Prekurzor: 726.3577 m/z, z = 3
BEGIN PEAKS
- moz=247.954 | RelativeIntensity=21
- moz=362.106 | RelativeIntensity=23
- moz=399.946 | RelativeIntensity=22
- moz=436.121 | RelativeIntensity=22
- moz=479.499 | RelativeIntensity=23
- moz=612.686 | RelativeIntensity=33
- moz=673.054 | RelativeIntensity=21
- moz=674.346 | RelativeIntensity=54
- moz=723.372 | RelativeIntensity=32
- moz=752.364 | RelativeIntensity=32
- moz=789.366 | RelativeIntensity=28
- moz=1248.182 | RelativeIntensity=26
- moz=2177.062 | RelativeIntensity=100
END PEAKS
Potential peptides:
- KSIQEHPDKNPNDPTATER: 60%
- another sequence or form: 40%
Peak identities: prec at 2177.062 | y6 at 674.346 | b13(2+) at 752.364 | b6 at 723.372 | y7 at 789.366

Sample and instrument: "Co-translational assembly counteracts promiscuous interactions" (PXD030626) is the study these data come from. Source organism: Saccharomyces cerevisiae. Recorded for this sample: material: affinity pull-down eluate. Cleaved with trypsin. Data acquired on Orbitrap Fusion Lumos. Processing: isotope clusters collapsed and converted to charge 1; other peaks left as measured.